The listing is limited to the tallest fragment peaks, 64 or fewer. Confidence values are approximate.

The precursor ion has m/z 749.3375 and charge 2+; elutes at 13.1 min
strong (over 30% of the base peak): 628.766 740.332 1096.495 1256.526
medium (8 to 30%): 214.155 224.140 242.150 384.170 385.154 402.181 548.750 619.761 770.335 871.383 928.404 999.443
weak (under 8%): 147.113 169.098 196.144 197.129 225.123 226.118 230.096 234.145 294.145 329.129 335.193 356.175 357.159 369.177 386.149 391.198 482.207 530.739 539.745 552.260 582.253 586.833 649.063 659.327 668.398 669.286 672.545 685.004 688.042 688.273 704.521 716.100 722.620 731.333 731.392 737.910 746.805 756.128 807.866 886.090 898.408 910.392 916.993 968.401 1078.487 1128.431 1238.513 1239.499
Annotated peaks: y1 +K at 147.11, y2 +S at 234.15, y3 +T at 335.19, y5 +SC(cam) at 582.25, y6 +S at 669.29, y7 +T at 770.34, y8 +T at 871.38, y9 +G at 928.40, y10 +A at 999.44, y11 +P at 1096.50, y11²⁺ at 548.75, y12 +C(cam) at 1256.53, y12²⁺ at 628.77, b2 +QI at 242.15, b3 +C(cam) at 402.18, y9-H2O at 910.39, y11-H2O at 1078.49, y11-H2O²⁺ at 539.75, y12-H2O at 1238.51, y12-NH3 at 1239.50, y12-H2O²⁺ at 619.76, b2-H2O at 224.14, b2-NH3 at 225.12, b3-H2O at 384.17, b3-NH3 at 385.15, b4-NH3 at 482.21, b5-H2O at 552.26, b9-H2O at 898.41, a2 at 214.16, prec-H2O²⁺ at 740.33, int PA at 169.10, int PAG at 226.12, int C(cam)PA at 329.13, int C(cam)PAG at 386.15
Candidate: QIC(cam)PAGTTSSC(cam)TSK (confidence 99%)
Modifications: carbamidomethylation on C3 and carbamidomethylation on C11 | Chemical formula: C58H100N18O24S2 | Calculated mass: 1496.6599 Da | Intensity explained: 88% | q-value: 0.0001 | Order not fixed by the main ion series: Q1-I2, S10-C11

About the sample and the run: Species of origin: Toxoplasma gondii ME49. Proximity-labelling proteomics in Toxoplasma gondii to map protein neighbourhoods of the inner conoid. CF5-TurboID samples were compared with cytosolic TurboID controls, and N- and C-terminal ICAT TurboID fusions were compared with matching controls, with two to three biological replicates each. The sample: extract: streptavidin enrichment of biotinylated proteins, in-gel tryptic digest. The protein sample was treated with trypsin for digestion.